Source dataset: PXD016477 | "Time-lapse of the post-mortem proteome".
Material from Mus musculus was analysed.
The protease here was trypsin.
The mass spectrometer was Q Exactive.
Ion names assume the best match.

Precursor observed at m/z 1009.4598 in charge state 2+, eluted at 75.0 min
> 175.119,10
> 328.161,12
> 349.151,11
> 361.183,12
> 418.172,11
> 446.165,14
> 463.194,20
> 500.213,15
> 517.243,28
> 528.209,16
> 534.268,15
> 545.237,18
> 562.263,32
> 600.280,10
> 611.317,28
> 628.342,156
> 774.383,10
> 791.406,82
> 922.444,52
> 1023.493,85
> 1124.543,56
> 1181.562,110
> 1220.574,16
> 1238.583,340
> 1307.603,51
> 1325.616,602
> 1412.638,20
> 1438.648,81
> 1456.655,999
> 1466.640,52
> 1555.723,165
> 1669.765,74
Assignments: y1 at 175.119, y3 at 361.183, y6 at 628.342, y7 at 791.406, y8 at 922.444, y9 at 1023.493, y10 at 1124.543, y11 at 1181.562, y12 at 1238.583, y13 at 1325.616, y14 at 1456.655, y15 at 1555.723, y16 at 1669.765, b3 at 349.151, b4 at 463.194, b5 at 562.263, y6-17 at 611.317, y7-17 at 774.383, y12-18 at 1220.574, y13-18 at 1307.603, y14-18 at 1438.648, b4-17 at 446.165, b5-17 at 545.237, a5 at 534.268, int. NNV at 328.161
Top hit: YANNVMSGGTTMYPGIADR (very strong, 99%)
Chemical formula: C85H132N24O29S2; Intensity explained: 95%; Bonds covered: 13 of 18; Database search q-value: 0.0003; Protein match: Actin, alpha skeletal muscle (Acta1, P68134); Position in protein: 296-314; Species: Mus musculus